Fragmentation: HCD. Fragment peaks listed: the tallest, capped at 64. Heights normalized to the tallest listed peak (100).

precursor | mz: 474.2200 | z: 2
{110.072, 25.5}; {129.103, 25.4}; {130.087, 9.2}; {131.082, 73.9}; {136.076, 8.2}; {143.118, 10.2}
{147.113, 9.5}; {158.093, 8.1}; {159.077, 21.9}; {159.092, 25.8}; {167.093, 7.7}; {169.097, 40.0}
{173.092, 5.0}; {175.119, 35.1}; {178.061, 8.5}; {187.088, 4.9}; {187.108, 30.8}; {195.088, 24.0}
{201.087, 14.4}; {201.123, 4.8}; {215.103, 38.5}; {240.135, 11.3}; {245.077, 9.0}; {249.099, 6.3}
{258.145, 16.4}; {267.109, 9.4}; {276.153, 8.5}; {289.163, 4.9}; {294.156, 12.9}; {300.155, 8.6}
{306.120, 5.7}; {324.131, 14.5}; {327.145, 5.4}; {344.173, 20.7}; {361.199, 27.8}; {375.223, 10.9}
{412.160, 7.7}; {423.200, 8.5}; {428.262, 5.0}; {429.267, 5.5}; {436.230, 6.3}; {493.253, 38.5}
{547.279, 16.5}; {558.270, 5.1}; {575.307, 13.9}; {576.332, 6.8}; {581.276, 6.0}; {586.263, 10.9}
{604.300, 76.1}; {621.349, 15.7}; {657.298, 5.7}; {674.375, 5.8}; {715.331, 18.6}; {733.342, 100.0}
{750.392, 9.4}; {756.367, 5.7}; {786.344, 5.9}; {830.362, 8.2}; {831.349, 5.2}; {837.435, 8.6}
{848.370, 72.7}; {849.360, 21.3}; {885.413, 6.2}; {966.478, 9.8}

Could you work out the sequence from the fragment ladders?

A neutral mass of 946.425 Da follows from the precursor at m/z 474.2200 with charge 2+.

y ladder from the C-terminus, baseline water + proton = 19.018:
y1 175.119: +156.101 = R
y2 361.199: +186.080 = W
y3 547.279: +186.080 = W
y4 604.300: +57.021 = G
y5 733.342: +129.042 = E
y6 848.370: +115.028 = D
From the last y ion to the whole peptide (MH+): 99.06 = V

The assignment is VDEGWWR, and calculation gives its mass as 946.430 Da.

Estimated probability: 99%
Fragment assignments:
y1-NH3	158.093
immonium W	159.092
y1	175.119
a2	187.108
b2	215.103
DE internal	245.077
y2-NH3	344.173
y2	361.199
y3	547.279
y4	604.300
y5-H2O	715.331
y5	733.342
y6-H2O	830.362
y6-NH3	831.349
y6	848.370